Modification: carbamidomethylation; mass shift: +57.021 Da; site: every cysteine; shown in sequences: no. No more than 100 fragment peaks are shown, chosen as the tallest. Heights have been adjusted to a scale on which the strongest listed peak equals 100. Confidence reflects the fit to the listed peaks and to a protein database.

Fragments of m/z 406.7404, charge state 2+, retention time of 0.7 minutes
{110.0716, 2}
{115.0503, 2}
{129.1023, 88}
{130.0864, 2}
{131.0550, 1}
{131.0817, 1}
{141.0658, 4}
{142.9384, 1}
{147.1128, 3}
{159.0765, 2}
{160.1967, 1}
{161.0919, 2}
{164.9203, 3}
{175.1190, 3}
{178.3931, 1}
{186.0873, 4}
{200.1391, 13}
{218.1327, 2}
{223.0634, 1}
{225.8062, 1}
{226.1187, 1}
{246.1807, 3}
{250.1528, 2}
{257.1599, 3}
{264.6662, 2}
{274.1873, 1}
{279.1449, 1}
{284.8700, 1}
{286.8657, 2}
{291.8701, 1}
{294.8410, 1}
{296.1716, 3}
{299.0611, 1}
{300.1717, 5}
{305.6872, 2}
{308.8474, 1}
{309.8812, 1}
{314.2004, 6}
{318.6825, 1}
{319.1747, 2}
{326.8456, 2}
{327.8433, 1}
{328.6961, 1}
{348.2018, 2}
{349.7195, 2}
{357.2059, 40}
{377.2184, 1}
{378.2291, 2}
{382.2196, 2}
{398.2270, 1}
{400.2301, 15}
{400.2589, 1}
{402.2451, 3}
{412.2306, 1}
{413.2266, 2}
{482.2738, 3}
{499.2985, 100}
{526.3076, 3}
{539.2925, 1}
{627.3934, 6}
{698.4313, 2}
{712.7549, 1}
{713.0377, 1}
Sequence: GGAKPQRV
Confidence: very strong
Other contenders: n/a
Precursor mass error: -0.2 ppm; Cleavages seen: 7 of 7; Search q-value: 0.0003; Source protein: Ribosome biogenesis protein RLP24 (A0A0F7SGX5); Species: Phaffia rhodozyma; Neutral mass: 811.466 Da; Order taken from the database: none
Matched peaks: 115.0503 (b2+); 186.0873 (b3+); 250.1528 (y4++); 257.1599 (y2-NH3+); 274.1873 (y2+); 296.1716 (b4-H2O+); 305.6872 (y5-NH3++); 314.2004 (y5++); 348.2018 (b7++); 349.7195 (y6++); 378.2291 (y7++); 382.2196 (internal-PQR); 398.2270 (prec-NH3++); 402.2451 (y3+); 482.2738 (y4-NH3+); 499.2985 (y4+); 539.2925 (b6+); 627.3934 (y5+); 698.4313 (y6+)

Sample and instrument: Origin (species): Phaffia rhodozyma. Sample conditions: strain: CBS 6938; material: cells; time: 12 h culture; extract: K-ε-GG ubiquitin remnant peptide enrichment. For digestion, trypsin was used. Instrument: Q Exactive HF-X, HCD.